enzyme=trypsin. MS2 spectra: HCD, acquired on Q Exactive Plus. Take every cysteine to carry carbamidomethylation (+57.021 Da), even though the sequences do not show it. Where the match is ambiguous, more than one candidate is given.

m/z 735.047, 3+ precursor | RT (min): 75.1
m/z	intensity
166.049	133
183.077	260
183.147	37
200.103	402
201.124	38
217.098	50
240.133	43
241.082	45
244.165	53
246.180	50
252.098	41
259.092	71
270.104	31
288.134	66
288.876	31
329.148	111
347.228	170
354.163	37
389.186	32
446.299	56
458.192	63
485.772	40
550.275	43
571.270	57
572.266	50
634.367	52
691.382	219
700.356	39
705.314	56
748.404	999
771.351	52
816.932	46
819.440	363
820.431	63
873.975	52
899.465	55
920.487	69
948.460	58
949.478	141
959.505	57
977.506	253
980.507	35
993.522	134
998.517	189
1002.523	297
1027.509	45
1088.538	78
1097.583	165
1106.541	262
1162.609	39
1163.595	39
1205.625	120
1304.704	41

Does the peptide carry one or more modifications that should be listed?
Modifications to report: none.

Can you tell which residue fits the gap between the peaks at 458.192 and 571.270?
The interval measures 113.078 and matches leucine or isoleucine (L/I), residue mass 113.084.

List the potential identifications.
{"AQEELAEKVVEGTAGGGMVTVK": "99%"}

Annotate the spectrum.
- b2-NH3, 183.077
- b2, 200.103
- internal VT, 201.124
- internal EE-H2O, 241.082
- y2, 246.180
- internal EE, 259.092
- b3, 329.148
- y3, 347.228
- internal GMVT, 389.186
- y4, 446.299
- b4, 458.192
- b5, 571.270
- y6, 634.367
- y7, 691.382
- y8, 748.404
- b7, 771.351
- y17++, 816.932
- y9, 819.440
- y10, 920.487
- y11-H2O, 959.505
- y11, 977.506
- b9-H2O, 980.507
- y20-H2O++, 993.522
- b9, 998.517
- y20++, 1002.523
- y12-H2O, 1088.538
- b10, 1097.583
- y12, 1106.541
- y13, 1205.625
- y14, 1304.704

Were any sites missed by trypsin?
1 found, after K8.

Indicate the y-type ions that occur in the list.
y2, y3, y4, y6, y7, y8, y9, y10, y11, y12, y13, y14, y17 and y20.

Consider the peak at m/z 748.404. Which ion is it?
mz=748.404; ion=y8; description=the last 8 residues (GGGMVTVK), charge 1+